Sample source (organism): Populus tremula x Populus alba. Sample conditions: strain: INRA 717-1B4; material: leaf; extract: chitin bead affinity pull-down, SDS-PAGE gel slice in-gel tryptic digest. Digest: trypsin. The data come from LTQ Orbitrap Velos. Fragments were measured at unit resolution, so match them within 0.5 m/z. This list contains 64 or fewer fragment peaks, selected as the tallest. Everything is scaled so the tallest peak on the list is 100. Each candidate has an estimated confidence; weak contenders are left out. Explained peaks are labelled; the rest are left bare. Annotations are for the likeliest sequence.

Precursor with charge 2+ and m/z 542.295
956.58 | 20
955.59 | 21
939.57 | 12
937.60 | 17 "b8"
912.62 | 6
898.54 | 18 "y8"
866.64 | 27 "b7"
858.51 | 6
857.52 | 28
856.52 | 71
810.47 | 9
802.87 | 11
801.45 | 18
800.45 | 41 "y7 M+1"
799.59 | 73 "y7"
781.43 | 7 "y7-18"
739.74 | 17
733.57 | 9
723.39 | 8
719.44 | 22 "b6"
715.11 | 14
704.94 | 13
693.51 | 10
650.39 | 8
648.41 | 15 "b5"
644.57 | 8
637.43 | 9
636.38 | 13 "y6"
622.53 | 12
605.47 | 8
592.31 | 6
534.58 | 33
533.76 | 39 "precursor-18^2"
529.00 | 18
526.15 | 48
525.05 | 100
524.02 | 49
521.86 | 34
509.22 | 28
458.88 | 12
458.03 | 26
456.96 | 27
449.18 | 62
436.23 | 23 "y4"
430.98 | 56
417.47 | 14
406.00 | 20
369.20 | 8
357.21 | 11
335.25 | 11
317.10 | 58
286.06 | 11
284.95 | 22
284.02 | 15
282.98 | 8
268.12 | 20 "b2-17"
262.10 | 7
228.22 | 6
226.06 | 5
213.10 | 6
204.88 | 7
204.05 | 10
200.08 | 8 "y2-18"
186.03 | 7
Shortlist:
- K(cam)VYAEAFAK 0.55
- (cam)-KVYAEAFAK 0.15
- KVYAE(cam)AFAK 0.15
Too few site-determining ions to place the modification firmly.
Neutral mass: 1082.575 Da